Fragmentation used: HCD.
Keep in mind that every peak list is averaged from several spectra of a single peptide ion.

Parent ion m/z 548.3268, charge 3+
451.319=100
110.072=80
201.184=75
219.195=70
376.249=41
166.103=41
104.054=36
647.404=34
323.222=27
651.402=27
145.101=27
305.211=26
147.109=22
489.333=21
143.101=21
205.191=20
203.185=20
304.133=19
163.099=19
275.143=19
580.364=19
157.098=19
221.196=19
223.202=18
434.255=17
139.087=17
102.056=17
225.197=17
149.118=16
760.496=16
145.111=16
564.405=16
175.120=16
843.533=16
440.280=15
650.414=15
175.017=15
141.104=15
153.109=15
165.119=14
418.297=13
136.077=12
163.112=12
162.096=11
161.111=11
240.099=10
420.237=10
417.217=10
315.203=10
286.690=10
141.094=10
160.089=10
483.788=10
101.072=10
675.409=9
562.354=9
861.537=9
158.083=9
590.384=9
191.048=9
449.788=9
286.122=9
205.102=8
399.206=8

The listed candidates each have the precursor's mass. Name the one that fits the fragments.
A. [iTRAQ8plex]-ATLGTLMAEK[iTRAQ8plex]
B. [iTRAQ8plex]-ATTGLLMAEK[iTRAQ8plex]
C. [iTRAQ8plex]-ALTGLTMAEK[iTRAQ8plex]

Selected: C, [iTRAQ8plex]-ALTGLTMAEK[iTRAQ8plex]. The b and y ion matches total 7 for A, 5 for B and 9 for C.

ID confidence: high
Ions assigned:
451.319 y1
376.249 b1
104.054 immonium M
647.404 b4
651.402 y3
305.211 intact tag
489.333 b2
304.133 int TMA
580.364 y2
102.056 immonium E
760.496 b5
843.533 b6-H2O
417.217 int LTMA
562.354 y2-H2O
861.537 b6
590.384 b3
286.122 int TMA-H2O